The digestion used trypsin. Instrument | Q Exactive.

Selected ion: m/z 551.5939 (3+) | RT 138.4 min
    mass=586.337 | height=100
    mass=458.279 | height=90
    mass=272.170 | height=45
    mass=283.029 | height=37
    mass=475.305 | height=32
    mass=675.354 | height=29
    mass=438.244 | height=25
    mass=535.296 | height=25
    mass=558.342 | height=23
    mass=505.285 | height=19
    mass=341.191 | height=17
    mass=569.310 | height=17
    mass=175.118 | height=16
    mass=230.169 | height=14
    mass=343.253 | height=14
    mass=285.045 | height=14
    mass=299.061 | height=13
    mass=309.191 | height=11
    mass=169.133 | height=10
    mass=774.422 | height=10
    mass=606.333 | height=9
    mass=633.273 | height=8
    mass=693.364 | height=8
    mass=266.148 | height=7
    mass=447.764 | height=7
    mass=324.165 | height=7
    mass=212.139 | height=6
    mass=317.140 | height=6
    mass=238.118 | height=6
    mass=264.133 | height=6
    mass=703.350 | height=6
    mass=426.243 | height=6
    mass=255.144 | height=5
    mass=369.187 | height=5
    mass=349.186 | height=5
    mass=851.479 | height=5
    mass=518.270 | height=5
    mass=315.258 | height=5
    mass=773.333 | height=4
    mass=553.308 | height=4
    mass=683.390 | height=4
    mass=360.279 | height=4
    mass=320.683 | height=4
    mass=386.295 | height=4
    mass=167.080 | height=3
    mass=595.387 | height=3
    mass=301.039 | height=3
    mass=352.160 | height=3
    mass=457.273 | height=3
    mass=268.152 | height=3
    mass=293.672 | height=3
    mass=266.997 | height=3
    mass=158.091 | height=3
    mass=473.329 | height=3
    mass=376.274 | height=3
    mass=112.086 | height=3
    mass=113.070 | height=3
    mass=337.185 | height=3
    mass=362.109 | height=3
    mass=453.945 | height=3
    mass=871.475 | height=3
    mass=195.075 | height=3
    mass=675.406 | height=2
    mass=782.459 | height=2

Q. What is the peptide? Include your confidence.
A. (tmt)-LDQPVS(ph)APPS(ph)PR - near certain

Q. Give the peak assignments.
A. 112.09 -> Imm-R-NH3; 158.09 -> y1-NH3; 175.12 -> y1; 230.17 -> intact tag; 255.14 -> y2-NH3; 266.15 -> internal-APP; 268.15 -> y5-H3PO4(2+); 272.17 -> y2; 315.26 -> a1; 317.14 -> y5(2+); 341.19 -> y3-H3PO4; 343.25 -> b1; 362.11 -> internal-PPS(ph); 438.24 -> y4-H3PO4; 458.28 -> b2; 535.30 -> y5-H3PO4; 558.34 -> a3; 569.31 -> b3-NH3; 586.34 -> b3; 606.33 -> y6-H3PO4; 633.27 -> y5; 683.39 -> b4; 773.33 -> y7-H3PO4; 782.46 -> b5; 851.48 -> b6-H3PO4

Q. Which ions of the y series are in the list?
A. y1, y2 and y5.

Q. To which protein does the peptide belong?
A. Coiled-coil domain-containing protein 6 (CCDC6, Q16204), residues 235 to 246.